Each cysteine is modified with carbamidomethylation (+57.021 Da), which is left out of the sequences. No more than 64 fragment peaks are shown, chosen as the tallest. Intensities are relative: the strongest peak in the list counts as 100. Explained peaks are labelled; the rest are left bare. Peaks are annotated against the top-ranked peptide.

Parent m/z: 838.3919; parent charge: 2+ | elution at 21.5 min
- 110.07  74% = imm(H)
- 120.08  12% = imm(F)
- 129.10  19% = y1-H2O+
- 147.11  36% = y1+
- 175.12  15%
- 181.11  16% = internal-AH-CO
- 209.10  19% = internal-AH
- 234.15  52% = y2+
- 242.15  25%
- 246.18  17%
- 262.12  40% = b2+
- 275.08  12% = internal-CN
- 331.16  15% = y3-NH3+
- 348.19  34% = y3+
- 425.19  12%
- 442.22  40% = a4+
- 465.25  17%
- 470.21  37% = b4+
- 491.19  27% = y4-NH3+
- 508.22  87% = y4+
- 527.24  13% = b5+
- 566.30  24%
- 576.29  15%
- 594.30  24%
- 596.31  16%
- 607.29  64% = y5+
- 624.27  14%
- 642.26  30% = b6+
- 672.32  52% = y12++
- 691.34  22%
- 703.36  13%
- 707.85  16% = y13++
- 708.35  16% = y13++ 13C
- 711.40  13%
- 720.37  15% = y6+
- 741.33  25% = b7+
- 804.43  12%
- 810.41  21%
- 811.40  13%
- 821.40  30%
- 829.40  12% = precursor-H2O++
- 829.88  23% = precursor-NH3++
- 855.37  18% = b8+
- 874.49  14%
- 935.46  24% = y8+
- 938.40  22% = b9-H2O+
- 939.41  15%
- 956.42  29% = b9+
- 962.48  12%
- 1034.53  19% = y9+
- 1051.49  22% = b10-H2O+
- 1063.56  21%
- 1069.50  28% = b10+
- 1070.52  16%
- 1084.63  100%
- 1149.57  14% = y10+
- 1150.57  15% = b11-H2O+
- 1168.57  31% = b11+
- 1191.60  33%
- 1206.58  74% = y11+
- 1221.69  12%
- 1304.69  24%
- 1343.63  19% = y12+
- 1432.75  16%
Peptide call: FNAHGDVNTIVCNSK (0.99)
PTMs: only the fixed ones
Elemental formula: C70H110N22O24S
Error: -5.5 ppm
Share of listed intensity explained: 66%
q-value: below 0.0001
Stretches of unproven order: F1-N2

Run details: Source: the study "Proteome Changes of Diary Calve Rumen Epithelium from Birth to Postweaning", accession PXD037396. The sample was obtained from Bos taurus. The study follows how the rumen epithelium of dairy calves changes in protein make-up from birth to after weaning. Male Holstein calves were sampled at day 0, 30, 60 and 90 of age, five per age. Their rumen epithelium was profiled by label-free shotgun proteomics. Sample details: strain: Holstein; material: rumen epithelium. The digestion used trypsin. Tandem mass spectra were obtained on Q Exactive HF by means of HCD fragmentation.